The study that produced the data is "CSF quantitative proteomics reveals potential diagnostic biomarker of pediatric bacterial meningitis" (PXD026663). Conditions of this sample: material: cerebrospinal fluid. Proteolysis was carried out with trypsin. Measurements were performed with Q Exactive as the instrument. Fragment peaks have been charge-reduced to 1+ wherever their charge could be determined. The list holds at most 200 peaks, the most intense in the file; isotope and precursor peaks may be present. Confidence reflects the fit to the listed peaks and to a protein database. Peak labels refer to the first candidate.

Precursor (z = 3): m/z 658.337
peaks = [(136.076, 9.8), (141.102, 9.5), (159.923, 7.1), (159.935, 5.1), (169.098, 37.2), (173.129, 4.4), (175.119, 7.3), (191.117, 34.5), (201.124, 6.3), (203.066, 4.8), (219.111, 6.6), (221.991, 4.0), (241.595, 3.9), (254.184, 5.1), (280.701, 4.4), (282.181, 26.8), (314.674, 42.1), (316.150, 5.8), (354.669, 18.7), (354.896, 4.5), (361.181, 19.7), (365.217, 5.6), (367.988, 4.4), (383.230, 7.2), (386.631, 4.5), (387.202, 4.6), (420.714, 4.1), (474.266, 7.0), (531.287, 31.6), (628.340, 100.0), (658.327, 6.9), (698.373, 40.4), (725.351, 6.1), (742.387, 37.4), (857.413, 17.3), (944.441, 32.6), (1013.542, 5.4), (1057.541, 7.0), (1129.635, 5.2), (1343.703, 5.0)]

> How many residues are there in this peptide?
The peptide is 19 residues long.

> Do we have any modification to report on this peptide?
No reportable modification.

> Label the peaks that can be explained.
175.119: y1 +R, 361.181: y3 +GE, 474.266: y4 +L, 531.287: y5 +G, 628.340: y6 +P, 314.674: y6++, 742.387: y7 +N, 857.413: y8 +D, 944.441: y9 +S, 219.111: b2 +AF, 387.202: b4 +PA, 725.351: y7-NH3, 191.117: a2, 141.102: PA-CO internal, 169.098: PA internal, 173.129: SL-CO internal, 201.124: SL internal, 203.066: SD internal, 282.181: PAL internal, 316.150: SLD internal, 383.230: PALT internal

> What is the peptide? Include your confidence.
AFPALTSLDLSDNPGLGER
P(correct): 0.99
Alternatives: none